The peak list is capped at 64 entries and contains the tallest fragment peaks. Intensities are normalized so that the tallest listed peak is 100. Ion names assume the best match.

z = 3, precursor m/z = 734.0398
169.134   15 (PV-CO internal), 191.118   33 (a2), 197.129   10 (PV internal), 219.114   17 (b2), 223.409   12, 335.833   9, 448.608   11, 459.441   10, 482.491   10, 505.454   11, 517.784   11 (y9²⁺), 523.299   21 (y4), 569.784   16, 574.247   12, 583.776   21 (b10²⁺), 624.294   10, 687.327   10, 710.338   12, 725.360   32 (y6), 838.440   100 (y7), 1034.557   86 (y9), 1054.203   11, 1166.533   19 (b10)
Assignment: AFANNHHLNFPVLSDYGRK
How sure: 0.90
Formula: C100H146N30O27
Calculated monoisotopic mass: 2199.0974 Da
Intensity explained: 73%
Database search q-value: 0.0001
Protein: Alkyl hydroperoxide reductase (NVIE_013750, A0A060HG58)
Organism: Nitrososphaera viennensis
Measured neutral mass: 2199.098 Da

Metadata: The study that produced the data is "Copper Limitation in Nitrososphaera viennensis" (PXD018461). The sample under study is from Nitrososphaera viennensis EN76. Conditions of this sample: strain: EN76; material: cells; treatment: copper limitation (TETA chelator); time: 13 days; extract: TRIzol protein extract. Protease for the digest: trypsin. The mass spectrometer used for acquisition was Q Exactive Plus. Fragments with a clear isotope pattern were recalculated as singly charged ions.